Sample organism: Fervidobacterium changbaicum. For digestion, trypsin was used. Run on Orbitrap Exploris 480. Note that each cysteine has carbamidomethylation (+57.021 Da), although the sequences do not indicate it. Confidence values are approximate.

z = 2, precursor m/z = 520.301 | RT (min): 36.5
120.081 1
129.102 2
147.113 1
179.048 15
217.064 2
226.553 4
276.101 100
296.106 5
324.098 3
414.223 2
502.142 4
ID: VIHGEPLFK (confidence 0.90)
PTMs: none; Calculated monoisotopic mass: 1038.5862 Da; Backbone bonds with an ion: 2 of 8; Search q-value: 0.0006; Protein: Methionine--tRNA ligase (metG, A0ABX5QQR1); Neutral mass: 1038.587 Da
Matched peaks: {"y1 +K": 147.113, "y7²⁺": 414.223, "y1-H2O": 129.102, "immonium F": 120.081}